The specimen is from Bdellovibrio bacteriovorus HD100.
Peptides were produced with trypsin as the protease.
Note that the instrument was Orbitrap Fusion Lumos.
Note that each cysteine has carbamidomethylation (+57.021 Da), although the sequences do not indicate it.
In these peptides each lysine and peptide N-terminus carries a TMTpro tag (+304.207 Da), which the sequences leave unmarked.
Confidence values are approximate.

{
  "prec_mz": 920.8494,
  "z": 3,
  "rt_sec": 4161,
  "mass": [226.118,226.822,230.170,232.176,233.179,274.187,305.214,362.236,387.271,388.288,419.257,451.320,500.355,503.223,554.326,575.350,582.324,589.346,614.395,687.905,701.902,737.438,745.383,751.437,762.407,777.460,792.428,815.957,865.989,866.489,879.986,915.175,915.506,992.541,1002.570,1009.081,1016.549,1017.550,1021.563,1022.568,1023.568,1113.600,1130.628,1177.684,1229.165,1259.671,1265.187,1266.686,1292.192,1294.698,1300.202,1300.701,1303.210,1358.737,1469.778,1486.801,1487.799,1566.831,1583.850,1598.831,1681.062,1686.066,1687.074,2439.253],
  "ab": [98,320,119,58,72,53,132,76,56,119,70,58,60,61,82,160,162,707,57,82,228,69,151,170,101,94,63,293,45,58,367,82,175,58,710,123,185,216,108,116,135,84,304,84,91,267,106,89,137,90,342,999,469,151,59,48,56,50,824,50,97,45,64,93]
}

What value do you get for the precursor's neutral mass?
2759.526 Da, found by subtracting 1.00728 from the m/z and multiplying the difference by 3.

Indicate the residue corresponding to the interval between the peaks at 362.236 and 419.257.
The gap comes to 57.021. The residue that fits is glycine (G), residue mass 57.021.

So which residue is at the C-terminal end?
Arginine, i.e. R.

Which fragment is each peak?
  274.187 y2
  387.271 y3
  500.355 y4
  614.395 y5
  777.460 y6
  1002.570 y8
  1130.628 y9
  1259.671 y10
  1358.737 y11
  1486.801 y12
  1583.850 y13
  792.428 y13++
  362.236 b1
  419.257 b2
  582.324 b3
  745.383 b4
  1177.684 b5
  589.346 b5++
  701.902 b7++
  751.437 b8++
  815.957 b9++
  879.986 b10++
  992.541 b12++
  1113.600 y9-NH3
  1469.778 y12-NH3
  1566.831 y13-NH3
  554.326 a3
  915.175 precursor-NH3+++
  226.118 int PQ
  503.223 int PQYN
  305.214 cleaved tag
  915.506 precursor-NH3+++ iso1
  1487.799 y12 iso1

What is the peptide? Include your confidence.
1) GGYYKPQVEQPQYNLLVR (confidence 0.99)

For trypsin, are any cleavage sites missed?
Missed sites: 0.